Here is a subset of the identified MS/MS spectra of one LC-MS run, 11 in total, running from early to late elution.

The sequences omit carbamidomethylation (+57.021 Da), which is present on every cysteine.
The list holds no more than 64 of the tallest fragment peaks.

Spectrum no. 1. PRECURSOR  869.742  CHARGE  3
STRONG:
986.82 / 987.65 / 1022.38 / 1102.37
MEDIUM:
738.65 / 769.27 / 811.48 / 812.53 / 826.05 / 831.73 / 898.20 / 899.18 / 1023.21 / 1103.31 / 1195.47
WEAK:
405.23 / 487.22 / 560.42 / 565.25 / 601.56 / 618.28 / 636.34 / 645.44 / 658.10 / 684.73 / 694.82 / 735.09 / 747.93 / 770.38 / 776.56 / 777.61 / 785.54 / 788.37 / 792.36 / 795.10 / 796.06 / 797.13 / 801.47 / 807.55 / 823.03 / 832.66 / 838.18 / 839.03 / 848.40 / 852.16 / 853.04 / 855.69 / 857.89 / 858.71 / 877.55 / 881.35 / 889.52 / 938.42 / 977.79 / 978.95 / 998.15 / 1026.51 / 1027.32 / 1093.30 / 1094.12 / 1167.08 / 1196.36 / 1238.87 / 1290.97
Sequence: MSGECAPNVSVSVSTSHTSISGGSIR, 99%
Cleavages seen: 7 of 25; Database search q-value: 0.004; Measured neutral mass: 2606.204 Da
Annotated peaks: 986.82 -> y20 2+, 1102.37 -> y22 2+, 1022.38 -> y21 2+, 831.73 -> y17 2+, 877.55 -> y9, 405.23 -> b4, 565.25 -> b5, 645.44 -> y13 2+, 776.56 -> y8

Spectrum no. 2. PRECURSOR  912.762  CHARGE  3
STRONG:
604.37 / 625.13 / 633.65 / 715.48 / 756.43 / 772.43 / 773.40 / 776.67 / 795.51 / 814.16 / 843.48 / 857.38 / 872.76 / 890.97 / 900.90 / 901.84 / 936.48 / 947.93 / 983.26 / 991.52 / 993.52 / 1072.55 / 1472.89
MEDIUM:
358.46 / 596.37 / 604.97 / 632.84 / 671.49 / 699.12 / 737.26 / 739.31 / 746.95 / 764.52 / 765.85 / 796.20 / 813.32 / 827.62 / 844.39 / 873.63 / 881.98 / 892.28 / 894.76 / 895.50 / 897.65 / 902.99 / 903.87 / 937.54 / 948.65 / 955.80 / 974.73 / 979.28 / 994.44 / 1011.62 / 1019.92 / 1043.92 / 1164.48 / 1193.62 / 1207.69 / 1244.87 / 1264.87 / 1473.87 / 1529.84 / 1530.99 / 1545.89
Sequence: (-17.03)-QGPSGPSGERGPPGPMGPPGLAGPP(+15.99)GESGR, 85%; (-17.03)-QGPSGPSGERGPPGPMGPPGLAGP(+15.99)PGESGR, 5%
Same sequence; the site is what is uncertain.
Cleavages seen: 15 of 29; Measured neutral mass: 2735.264 Da
Annotated peaks for the leading candidate: 772.43 -> y8, 983.26 -> b22 2+, 872.76 -> y19 2+, 795.51 -> y26 3+, 843.48 -> y9, 900.90 -> y20 2+, 604.37 -> y13 2+, 993.52 -> b11, 947.93 -> b21 2+, 756.43 -> b17-H2O 2+, 715.48 -> y7, 936.48 -> b10, 773.40 -> y8 13C, 814.16 -> b18 2+, 890.97 -> b20 2+, 776.67 -> y25 3+, 979.28 -> y21 2+, 1529.84 -> b17, 1164.48 -> y25 2+, 937.54 -> b10 13C, 994.44 -> b11 13C, 1011.62 -> b23 2+, 1207.69 -> y13, 632.84 -> y14 2+, 358.46 -> y7 2+, 746.95 -> y16 2+, 844.39 -> y9 13C, 881.98 -> b20-H2O 2+, 671.49 -> b15 2+, 1043.92 -> y22 2+, 1530.99 -> b17 13C

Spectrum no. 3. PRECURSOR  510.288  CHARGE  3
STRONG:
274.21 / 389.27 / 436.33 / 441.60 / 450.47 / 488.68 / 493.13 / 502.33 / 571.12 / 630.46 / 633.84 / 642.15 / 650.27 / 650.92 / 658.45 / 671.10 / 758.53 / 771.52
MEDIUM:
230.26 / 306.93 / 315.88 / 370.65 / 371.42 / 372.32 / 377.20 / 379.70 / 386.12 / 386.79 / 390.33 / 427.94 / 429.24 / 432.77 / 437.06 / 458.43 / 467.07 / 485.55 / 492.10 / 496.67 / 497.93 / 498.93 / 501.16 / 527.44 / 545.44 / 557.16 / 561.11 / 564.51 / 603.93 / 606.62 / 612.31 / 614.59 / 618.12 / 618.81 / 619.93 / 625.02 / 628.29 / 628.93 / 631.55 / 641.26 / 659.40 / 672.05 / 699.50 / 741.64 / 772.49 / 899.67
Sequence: TKWELLQQIDVR, 99%
Cleavages seen: 8 of 11; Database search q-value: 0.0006; Measured neutral mass: 1527.842 Da
Annotated peaks: 630.46 -> y5, 650.27 -> y10 2+, 450.47 -> b7 2+, 389.27 -> y3, 502.33 -> y4, 771.52 -> b6, 571.12 -> b9 2+, 274.21 -> y2, 493.13 -> y8 2+, 436.33 -> y7 2+, 658.45 -> b5, 758.53 -> y6, 379.70 -> y6 2+, 631.55 -> y5 13C, 772.49 -> b6 13C, 899.67 -> b7, 545.44 -> b4, 230.26 -> b2, 315.88 -> y5 2+, 659.40 -> b5 13C, 390.33 -> y3 13C

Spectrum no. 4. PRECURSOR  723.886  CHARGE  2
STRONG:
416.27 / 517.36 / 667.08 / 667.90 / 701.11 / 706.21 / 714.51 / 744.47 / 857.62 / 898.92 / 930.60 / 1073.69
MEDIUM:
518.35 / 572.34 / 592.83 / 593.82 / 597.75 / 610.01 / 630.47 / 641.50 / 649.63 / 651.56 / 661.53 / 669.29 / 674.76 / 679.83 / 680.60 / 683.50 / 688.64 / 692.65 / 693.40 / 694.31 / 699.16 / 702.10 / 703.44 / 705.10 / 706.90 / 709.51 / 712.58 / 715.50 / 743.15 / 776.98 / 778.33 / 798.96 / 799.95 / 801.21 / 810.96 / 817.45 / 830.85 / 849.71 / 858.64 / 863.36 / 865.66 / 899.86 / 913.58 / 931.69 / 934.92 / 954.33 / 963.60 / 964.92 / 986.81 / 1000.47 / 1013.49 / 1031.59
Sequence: MEISELNITIQR, 99%
Cleavages seen: 6 of 11; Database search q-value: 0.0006; Measured neutral mass: 1445.757 Da
Annotated peaks: 714.51 -> precursor-H2O 2+, 517.36 -> y4, 857.62 -> y7, 744.47 -> y6, 930.60 -> b8, 1073.69 -> y9, 416.27 -> y3, 703.44 -> b6, 518.35 -> y4 13C, 817.45 -> b7, 931.69 -> b8 13C, 572.34 -> b5-H2O, 630.47 -> y5, 858.64 -> y7 13C, 1031.59 -> b9

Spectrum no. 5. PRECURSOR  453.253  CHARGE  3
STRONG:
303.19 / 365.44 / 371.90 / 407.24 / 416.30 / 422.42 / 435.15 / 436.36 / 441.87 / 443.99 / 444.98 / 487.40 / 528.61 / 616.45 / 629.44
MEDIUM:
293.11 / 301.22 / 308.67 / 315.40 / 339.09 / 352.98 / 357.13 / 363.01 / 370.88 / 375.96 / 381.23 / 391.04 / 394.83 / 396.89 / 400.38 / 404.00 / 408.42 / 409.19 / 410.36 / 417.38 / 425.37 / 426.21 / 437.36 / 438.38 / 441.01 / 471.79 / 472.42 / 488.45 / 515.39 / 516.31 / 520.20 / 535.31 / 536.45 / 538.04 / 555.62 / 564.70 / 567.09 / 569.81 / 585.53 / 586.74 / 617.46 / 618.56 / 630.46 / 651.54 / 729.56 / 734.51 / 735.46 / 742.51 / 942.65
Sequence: STAQQLLEALQR, 99%
Cleavages seen: 7 of 11; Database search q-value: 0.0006; Measured neutral mass: 1356.737 Da
Annotated peaks: 616.45 -> y5, 487.40 -> y4, 629.44 -> b6, 371.90 -> b7 2+, 416.30 -> y3, 365.44 -> y6 2+, 528.61 -> b10 2+, 303.19 -> y2, 617.46 -> y5 13C, 585.53 -> y10 2+, 516.31 -> b5, 471.79 -> b9 2+, 630.46 -> b6 13C, 315.40 -> b6 2+, 742.51 -> b7, 488.45 -> y4 13C, 417.38 -> y3 13C, 729.56 -> y6, 942.65 -> b9

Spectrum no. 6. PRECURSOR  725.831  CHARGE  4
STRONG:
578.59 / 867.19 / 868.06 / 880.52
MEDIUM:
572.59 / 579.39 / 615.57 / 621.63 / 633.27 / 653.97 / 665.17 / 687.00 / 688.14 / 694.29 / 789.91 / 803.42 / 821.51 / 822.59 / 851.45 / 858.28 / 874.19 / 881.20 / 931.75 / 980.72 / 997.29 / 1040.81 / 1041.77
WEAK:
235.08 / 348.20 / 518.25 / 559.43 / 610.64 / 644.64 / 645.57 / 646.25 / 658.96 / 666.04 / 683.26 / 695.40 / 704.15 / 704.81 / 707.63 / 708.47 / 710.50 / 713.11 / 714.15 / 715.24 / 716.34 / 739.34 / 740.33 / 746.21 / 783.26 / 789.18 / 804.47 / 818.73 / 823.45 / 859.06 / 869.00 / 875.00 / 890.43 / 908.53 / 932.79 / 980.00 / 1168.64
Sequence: DFSSVEGVSMEPGTFNVYPCYHLHK, 99%
Cleavages seen: 6 of 24; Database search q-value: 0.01; Measured neutral mass: 2899.295 Da
Annotated peaks: 867.19 -> y14 2+, 578.59 -> y14 3+, 880.52 -> y23 3+, 694.29 -> y17 3+ or a7, 931.75 -> y15 2+, 1040.81 -> y17 2+, 821.51 -> b8, 858.28 -> y14-H2O 2+ or y14-NH3 2+, 803.42 -> b8-H2O, 789.91 -> y12 2+, 518.25 -> b5-H2O, 890.43 -> b9-H2O, 804.47 -> b8-H2O 13C, 235.08 -> a2, 908.53 -> b9

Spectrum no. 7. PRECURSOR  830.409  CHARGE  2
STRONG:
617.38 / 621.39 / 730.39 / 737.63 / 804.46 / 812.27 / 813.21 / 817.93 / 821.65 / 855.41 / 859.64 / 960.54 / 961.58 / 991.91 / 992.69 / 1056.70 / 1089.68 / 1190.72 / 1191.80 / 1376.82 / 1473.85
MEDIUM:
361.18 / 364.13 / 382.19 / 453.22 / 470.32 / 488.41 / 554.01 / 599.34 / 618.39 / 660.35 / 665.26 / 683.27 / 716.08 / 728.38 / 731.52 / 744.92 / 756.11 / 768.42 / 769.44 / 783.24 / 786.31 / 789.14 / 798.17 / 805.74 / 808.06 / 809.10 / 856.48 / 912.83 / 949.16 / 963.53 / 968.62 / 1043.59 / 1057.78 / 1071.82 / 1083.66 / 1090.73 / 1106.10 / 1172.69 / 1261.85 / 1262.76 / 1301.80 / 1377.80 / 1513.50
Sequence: WPDATETELEELVK, 99%
Cleavages seen: 10 of 13; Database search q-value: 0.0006; Measured neutral mass: 1658.803 Da
Annotated peaks: 737.63 -> y13 2+, 960.54 -> y8, 1190.72 -> y10, 1089.68 -> y9, 730.39 -> y6, 821.65 -> precursor-H2O 2+, 1376.82 -> y12, 617.38 -> y5, 961.58 -> y8 13C, 1191.80 -> y10 13C, 1473.85 -> y13, 859.64 -> y7, 731.52 -> y6 13C, 1090.73 -> y9 13C, 1261.85 -> y11, 470.32 -> b4, 488.41 -> y4, 1377.80 -> y12 13C, 618.39 -> y5 13C, 1043.59 -> b9, 1172.69 -> b10 or y10-H2O

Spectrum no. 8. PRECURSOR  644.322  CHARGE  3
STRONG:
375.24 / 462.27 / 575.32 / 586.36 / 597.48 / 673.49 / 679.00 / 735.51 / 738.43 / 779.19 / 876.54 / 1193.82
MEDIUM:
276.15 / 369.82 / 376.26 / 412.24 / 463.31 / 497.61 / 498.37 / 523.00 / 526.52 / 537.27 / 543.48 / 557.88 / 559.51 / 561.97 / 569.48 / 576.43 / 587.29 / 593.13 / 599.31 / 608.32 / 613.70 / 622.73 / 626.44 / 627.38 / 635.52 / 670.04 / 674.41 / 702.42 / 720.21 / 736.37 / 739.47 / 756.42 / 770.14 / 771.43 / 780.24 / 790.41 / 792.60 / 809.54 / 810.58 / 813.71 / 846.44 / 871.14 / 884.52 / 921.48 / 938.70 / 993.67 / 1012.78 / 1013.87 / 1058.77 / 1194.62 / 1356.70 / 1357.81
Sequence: TQNLEPYFEAYISSLR, 99%
Cleavages seen: 8 of 15; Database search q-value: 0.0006; Measured neutral mass: 1929.944 Da
Annotated peaks: 462.27 -> y4, 679.00 -> b11 2+, 735.51 -> b12 2+, 575.32 -> y5, 779.19 -> b13 2+, 375.24 -> y3, 738.43 -> y6, 597.48 -> b10 2+, 586.36 -> b5, 673.49 -> y11 2+, 463.31 -> y4 13C, 809.54 -> y7, 561.97 -> b9 2+, 846.44 -> b7, 739.47 -> y6 13C, 497.61 -> b8 2+, 1356.70 -> b11, 576.43 -> y5 13C, 587.29 -> b5 13C, 670.04 -> b11-H2O 2+, 543.48 -> y9 2+, 369.82 -> y6 2+, 1357.81 -> b11 13C, 810.58 -> y7 13C, 921.48 -> y8-NH3, 376.26 -> y3 13C, 993.67 -> b8, 792.60 -> y7-NH3

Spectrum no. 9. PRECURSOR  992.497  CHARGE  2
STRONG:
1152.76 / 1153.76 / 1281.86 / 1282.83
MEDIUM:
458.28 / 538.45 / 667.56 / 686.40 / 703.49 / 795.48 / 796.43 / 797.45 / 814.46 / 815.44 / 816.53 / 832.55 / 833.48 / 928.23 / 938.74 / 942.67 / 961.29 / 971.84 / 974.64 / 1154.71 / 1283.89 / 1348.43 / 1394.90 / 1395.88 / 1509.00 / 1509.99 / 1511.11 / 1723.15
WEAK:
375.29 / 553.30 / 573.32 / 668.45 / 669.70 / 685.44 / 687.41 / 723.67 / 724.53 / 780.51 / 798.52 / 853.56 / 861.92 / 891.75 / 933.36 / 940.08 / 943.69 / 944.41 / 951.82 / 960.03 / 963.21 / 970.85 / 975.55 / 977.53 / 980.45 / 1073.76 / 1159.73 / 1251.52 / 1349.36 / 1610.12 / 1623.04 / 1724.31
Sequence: TCTINLEPLFQEYISR, 99%
Cleavages seen: 9 of 15; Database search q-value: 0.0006; Measured neutral mass: 1982.979 Da
Annotated peaks: 1152.76 -> y9, 1153.76 -> y9 13C, 1281.86 -> y10, 1282.83 -> y10 13C, 814.46 -> b7-H2O, 832.55 -> b7, 1509.00 -> y12, 703.49 -> b6, 1509.99 -> y12 13C, 1395.88 -> y11 13C, 1394.90 -> y11, 686.40 -> b6-NH3, 795.48 -> y6, 833.48 -> b7 13C, 667.56 -> y5, 942.67 -> y7, 458.28 -> b4-H2O, 538.45 -> y4, 687.41 -> b6-NH3 13C, 943.69 -> y7 13C, 573.32 -> b5-NH3, 685.44 -> b6-H2O, 375.29 -> y3

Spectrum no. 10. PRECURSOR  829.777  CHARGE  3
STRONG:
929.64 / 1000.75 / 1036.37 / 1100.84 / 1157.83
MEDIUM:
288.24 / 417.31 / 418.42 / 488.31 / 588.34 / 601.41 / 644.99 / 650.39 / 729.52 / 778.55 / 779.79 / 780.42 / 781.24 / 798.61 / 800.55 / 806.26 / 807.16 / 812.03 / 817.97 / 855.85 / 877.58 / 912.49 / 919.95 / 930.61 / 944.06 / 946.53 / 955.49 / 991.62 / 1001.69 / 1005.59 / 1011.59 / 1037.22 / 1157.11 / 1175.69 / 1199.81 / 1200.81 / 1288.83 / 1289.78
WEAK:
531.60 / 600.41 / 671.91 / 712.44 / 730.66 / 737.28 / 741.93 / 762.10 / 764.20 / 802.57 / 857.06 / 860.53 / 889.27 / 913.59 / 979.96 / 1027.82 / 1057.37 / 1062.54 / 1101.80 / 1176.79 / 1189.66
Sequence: YSSQLAQVQGLIGNVEAQLAEIR, 99%
Cleavages seen: 15 of 22; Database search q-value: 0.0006; Measured neutral mass: 2486.309 Da
Annotated peaks: 1036.37 -> b20 2+, 1000.75 -> b19 2+, 929.64 -> y8, 1100.84 -> b21 2+, 1288.83 -> b12, 417.31 -> y3, 1157.11 -> b22 2+, 800.55 -> y7, 1005.59 -> b9, 806.26 -> y15 2+, 488.31 -> y4, 601.41 -> y5, 1199.81 -> y11, 877.58 -> b8, 778.55 -> b7, 930.61 -> y8 13C, 919.95 -> y17 2+, 1289.78 -> b12 13C, 1175.69 -> b11, 729.52 -> y6, 288.24 -> y2, 418.42 -> y3 13C, 650.39 -> b6, 588.34 -> b11 2+, 644.99 -> b12 2+, 944.06 -> b18 2+, 1200.81 -> y11 13C, 991.62 -> b19-H2O 2+, 741.93 -> y14 2+, 600.41 -> y11 2+, 860.53 -> b8-NH3, 1176.79 -> b11 13C, 1062.54 -> b10

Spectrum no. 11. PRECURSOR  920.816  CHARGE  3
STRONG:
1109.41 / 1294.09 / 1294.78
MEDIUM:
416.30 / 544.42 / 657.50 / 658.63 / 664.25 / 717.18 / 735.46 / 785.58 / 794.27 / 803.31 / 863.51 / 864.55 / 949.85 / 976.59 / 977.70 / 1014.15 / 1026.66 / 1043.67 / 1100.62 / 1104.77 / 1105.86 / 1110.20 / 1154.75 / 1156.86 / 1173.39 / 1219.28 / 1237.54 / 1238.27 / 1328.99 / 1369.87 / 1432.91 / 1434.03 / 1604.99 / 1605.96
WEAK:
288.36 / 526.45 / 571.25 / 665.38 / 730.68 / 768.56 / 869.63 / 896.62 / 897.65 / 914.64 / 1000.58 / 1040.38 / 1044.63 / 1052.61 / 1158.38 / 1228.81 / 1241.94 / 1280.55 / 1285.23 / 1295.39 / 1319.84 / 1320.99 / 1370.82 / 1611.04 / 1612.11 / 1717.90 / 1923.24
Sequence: YCVQLAQIQSQITALEEQLQQIR, 99%
Cleavages seen: 16 of 22; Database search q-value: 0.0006; Measured neutral mass: 2759.426 Da
Annotated peaks: 1294.09 -> b22 2+, 1109.41 -> b19 2+, 1043.67 -> y8, 544.42 -> y4, 1237.54 -> b21 2+, 657.50 -> y5, 1104.77 -> b9, 976.59 -> b8, 416.30 -> y3, 785.58 -> y6, 1173.39 -> b20 2+, 1432.91 -> b12, 735.46 -> b6, 863.51 -> b7, 794.27 -> b14-H2O 2+, 1156.86 -> y9, 977.70 -> b8 13C, 658.63 -> y5 13C, 949.85 -> y16 2+, 717.18 -> b12 2+, 1219.28 -> y21 2+, 1434.03 -> b12 13C, 1026.66 -> y8-NH3, 1604.99 -> b14, 526.45 -> y4-H2O, 896.62 -> y7-H2O, 1044.63 -> y8 13C, 1052.61 -> b18 2+, 768.56 -> y6-NH3, 914.64 -> y7, 1717.90 -> b15, 288.36 -> y2, 1319.84 -> b11, 1320.99 -> b11 13C

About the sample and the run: The origin of the sample is Sus scrofa domesticus. Proteomic characterisation of the extracellular matrix extracted from decellularised porcine breast fatty tissue, used to make hydrogels and porous scaffolds for spatial culture of human breast cells. Decellularisation with detergents (conventional method versus a modified method) was followed by protein extraction with a urea/thiourea gradient and LC-MS/MS identification. Experimental condition: material: decellularized breast fatty tissue extracellular matrix. Digestion: trypsin. The measurements were made on LTQ Orbitrap Elite. Fragment masses are of low resolution, good to about 0.5 m/z.